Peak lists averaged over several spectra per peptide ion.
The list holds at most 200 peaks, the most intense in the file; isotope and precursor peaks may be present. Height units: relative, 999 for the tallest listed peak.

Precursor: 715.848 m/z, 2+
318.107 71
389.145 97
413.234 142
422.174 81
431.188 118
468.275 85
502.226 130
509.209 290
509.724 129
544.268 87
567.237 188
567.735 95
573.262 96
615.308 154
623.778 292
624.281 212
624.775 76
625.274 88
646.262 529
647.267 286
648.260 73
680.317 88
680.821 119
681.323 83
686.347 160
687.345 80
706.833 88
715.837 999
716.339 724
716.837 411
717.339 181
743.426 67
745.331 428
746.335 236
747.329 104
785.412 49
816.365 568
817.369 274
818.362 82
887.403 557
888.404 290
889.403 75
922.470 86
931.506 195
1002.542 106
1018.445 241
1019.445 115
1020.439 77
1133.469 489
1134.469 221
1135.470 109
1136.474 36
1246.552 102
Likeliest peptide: ALIDMAAVHSSC[Carbamidomethyl]R, 0.99
PTMs: carbamidomethylation on C12; Chemical formula: C58H99N19O19S2; Theoretical neutral mass: 1429.6806 Da
Peak identities: 318.107 int DMA, 389.145 int DMAA, 413.234 b4, 422.174 y3, 431.188 int IDMA, 509.209 y4, 509.724 y9++, 544.268 b5, 567.237 y10++, 567.735 y10++ isotope, 615.308 b6, 623.778 y11++, 624.281 y11++ isotope, 624.775 y11++ 2nd isotope, 625.274 y11++ 3rd isotope, 646.262 y5, 647.267 y5 isotope, 648.260 y5 2nd isotope, 680.317 y12++, 680.821 y12++ isotope, 681.323 y12++ 2nd isotope, 686.347 b7, 687.345 b7 isotope, 706.833 precursor-H2O++, 715.837 precursor++, 716.339 precursor++ isotope, 716.837 precursor++ 2nd isotope, 717.339 precursor++ 3rd isotope, 745.331 y6, 746.335 y6 isotope, 747.329 y6 2nd isotope, 785.412 b8, 816.365 y7, 817.369 y7 isotope, 818.362 y7 2nd isotope, 887.403 y8, 888.404 y8 isotope, 889.403 y8 2nd isotope, 922.470 b9, 1018.445 y9, 1019.445 y9 isotope, 1020.439 y9 2nd isotope, 1133.469 y10, 1134.469 y10 isotope, 1135.470 y10 2nd isotope, 1136.474 y10 3rd isotope, 1246.552 y11

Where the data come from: Origin (species): Zea mays. Fragmented using CID.